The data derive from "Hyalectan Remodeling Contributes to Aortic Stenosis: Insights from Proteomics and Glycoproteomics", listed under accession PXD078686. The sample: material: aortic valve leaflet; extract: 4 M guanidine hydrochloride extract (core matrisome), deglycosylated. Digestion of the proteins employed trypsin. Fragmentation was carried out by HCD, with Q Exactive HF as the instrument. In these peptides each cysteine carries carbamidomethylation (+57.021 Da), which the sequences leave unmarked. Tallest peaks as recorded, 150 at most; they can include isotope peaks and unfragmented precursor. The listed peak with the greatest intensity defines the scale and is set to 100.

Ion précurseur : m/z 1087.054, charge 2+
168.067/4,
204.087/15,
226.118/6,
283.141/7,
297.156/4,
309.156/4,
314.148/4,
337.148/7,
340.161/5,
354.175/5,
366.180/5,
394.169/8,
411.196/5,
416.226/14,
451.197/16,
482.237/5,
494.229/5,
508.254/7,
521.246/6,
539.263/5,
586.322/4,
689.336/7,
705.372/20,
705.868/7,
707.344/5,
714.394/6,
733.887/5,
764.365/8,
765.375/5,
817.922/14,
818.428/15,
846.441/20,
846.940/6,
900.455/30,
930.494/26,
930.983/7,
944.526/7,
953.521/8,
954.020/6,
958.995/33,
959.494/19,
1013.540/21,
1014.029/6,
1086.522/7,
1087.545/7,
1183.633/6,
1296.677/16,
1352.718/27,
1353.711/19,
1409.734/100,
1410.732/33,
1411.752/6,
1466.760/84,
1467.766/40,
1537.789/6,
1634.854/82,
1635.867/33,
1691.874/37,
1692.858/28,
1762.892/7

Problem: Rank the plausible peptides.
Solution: GAQGPAGPAGP(+15.99)P(+15.99)GLIGEQGISGPR (90%)

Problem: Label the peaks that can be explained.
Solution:
416.226 → y4
586.322 → y6 +GI
714.394 → y7 +Q
900.455 → y9 +GE
1013.540 → y10 +I
1183.633 → y12 +GL
1296.677 → y13 +P(+15.99)
1409.734 → y14 +P(+15.99)
705.372 → y14^2
1466.760 → y15 +G
733.887 → y15^2
1537.789 → y16 +A
1634.854 → y17 +P
817.922 → y17^2
1691.874 → y18 +G
846.441 → y18^2
1762.892 → y19 +A
930.494 → y20^2 +P
958.995 → y21^2 +G
314.148 → b4
411.196 → b5 +P
482.237 → b6 +A
539.263 → b7 +G
707.344 → b9 +PA
764.365 → b10 +G
1014.029 → y22-H2O^2
394.169 → b5-NH3
521.246 → b7-H2O
689.336 → b9-H2O
226.118 → GPA internal
283.141 → QGP internal
297.156 → AGPA internal
354.175 → AQGP internal
705.868 → y14^2+i
765.375 → b10+i
818.428 → y17^2+i
846.940 → y18^2+i
959.494 → y21^2+i
1410.732 → y14+i
1467.766 → y15+i
1635.867 → y17+i

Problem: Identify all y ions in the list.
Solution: y4, y6, y7, y9, y10, y12, y13, y14, y15, y16, y17, y18, y19, y20 and y21.

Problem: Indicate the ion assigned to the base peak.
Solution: mz=1409.734; ion=y14; description=the last 14 residues (PPGLIGEQGISGPR), charge 1+

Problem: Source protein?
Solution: Collagen alpha-3(VI) chain (COL6A3, P12111), residues 2228 to 2251.

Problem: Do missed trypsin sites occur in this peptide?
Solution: Zero missed sites.